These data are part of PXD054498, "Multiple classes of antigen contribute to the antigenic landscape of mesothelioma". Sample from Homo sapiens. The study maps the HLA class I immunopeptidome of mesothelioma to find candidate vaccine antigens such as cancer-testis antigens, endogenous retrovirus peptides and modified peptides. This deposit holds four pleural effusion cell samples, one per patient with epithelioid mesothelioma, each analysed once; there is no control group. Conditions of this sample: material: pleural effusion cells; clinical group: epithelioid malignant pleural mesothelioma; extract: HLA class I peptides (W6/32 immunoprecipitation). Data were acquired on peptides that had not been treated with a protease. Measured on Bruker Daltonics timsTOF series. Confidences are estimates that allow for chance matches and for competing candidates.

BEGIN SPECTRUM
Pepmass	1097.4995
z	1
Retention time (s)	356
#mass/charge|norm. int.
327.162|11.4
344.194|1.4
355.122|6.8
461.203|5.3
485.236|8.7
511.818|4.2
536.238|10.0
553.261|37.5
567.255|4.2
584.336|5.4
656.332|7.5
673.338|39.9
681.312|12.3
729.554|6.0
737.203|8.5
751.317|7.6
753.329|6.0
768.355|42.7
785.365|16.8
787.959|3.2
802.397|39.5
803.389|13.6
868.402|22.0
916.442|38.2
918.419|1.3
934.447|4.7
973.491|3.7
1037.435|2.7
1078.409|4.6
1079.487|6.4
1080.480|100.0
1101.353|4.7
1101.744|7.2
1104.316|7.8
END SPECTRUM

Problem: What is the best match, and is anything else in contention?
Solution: TEVSQKENY
Probability correct: 99%
Not ruled out: none

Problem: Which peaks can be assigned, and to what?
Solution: internal SQK at 344.194 | y4-NH3 at 536.238 | y4 at 553.261 | b6-NH3 at 656.332 | b6 at 673.338 | y5 at 681.312 | y6-NH3 at 751.317 | y6 at 768.355 | b7-NH3 at 785.365 | b7 at 802.397 | b7 M+1 at 803.389 | b8 at 916.442 | parent-H2O at 1079.487 | parent-NH3 at 1080.480

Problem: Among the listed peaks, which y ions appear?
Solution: y4, y5 and y6.

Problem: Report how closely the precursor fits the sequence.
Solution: The theoretical m/z is 1097.5109, which gives an error of -10.4 ppm.

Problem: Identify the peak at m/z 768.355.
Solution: m/z 768.355, ion y6, the last 6 residues (SQKENY), charge 1+.